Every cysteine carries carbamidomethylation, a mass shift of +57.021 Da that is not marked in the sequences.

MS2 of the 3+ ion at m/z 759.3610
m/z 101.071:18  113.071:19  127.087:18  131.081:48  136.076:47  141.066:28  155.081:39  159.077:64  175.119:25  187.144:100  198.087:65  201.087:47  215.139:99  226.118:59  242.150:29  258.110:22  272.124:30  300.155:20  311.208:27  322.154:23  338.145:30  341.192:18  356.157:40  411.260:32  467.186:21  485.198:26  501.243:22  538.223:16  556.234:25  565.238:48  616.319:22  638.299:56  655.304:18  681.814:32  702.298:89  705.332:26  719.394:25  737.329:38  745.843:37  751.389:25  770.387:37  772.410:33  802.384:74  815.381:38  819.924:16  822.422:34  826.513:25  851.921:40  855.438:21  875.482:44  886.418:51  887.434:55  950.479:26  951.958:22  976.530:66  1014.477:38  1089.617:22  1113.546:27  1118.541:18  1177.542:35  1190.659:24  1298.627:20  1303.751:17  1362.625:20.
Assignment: GTGSAEAVLQNAYQAIHNEM[+15.9949]R
How sure: secure, 99%
Mods: oxidation on M20 | Elemental formula: C94H150N30O34S | Precursor mass error: -1.7 ppm | Intensity explained: 64% | Protein match: A-kinase anchor protein 3 (AKAP3, O75969) | Residues: 722-742 | Neutral mass: 2275.061 Da
Fragment ions: y1 (175.12) | y2 (322.15) | y4 (565.24) | y5 (702.30) | y6 (815.38) | y7 (886.42) | y8 (1014.48) | y9 (1177.54) | y11 (1362.63) | y11^2 (681.81) | y12^2 (745.84) | y13^2 (802.38) | y14^2 (851.92) | y15^2 (887.43) | y16^2 (951.96) | b2 (159.08) | y4-CH4SO (501.24) | y5-CH4SO (638.30) | y6-CH4SO (751.39) | y7-CH4SO (822.42) | y8-CH4SO (950.48) | y9-CH4SO (1113.55) | y11-CH4SO (1298.63) | y12-NH3^2 (737.33) | y13-CH4SO^2 (770.39) | y14-CH4SO^2 (819.92) | y15-CH4SO^2 (855.44) | b2-H2O (141.07) | b3-H2O (198.09) | b5-H2O (356.16) | b6-H2O (485.20) | b7-H2O (556.23) | b8-H2O (655.30) | a2 (131.08) | int AE (201.09) | int LQ (242.15) | int AEA (272.12) | int EAV (300.16) | immonium Q (101.07) | immonium Y (136.08)

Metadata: Taxon: Homo sapiens. Sample conditions: material: ejaculated spermatozoa. The digestion used trypsin. Fragmented by HCD.